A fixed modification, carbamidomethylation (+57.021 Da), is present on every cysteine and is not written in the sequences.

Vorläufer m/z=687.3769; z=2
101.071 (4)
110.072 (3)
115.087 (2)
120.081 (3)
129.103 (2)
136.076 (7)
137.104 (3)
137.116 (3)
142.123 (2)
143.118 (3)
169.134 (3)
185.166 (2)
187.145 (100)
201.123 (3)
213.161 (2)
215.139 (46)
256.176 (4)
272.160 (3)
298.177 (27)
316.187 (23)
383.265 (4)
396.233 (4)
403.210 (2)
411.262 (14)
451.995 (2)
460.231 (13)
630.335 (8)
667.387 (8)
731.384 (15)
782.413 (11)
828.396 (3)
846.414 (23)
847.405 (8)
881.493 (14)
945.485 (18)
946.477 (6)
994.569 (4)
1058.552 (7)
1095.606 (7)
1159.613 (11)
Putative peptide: TLTIVDTGIGM[Oxidation]TK[Label:13C(6)15N(2)] [toss-up, 50%]; else TLTLVDTGIGM[Oxidation]TK[Label:13C(6)15N(2)] [toss-up, 50%]
Observed mass: 1372.739 Da
Peaks accounted for for the leading candidate: {"y1-H2O": 137.116, "internal IV-CO": 185.166, "a2": 187.145, "internal IV": 213.161, "b2": 215.139, "y2": 256.176, "internal TGI": 272.160, "b3-H2O": 298.177, "b3": 316.187, "y4-CH4SO": 396.233, "y3": 403.210, "b4-H2O": 411.262, "y4": 460.231, "y6": 630.335, "y7-CH4SO": 667.387, "y7": 731.384, "y8-CH4SO": 782.413, "y8-H2O": 828.396, "y8": 846.414, "y9": 945.485, "y10-CH4SO": 994.569, "y10": 1058.552, "y11": 1159.613}

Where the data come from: Experimental condition: organism: Homo sapiens; hepatitis C virus; strain: Huh7.5; material: cell lysate streptavidin pull-down; extract: biotinylated proteins, streptavidin enrichment, in-gel trypsin digest. Enzymatic digestion was performed using trypsin. Instrument and fragmentation method: Q Exactive, HCD.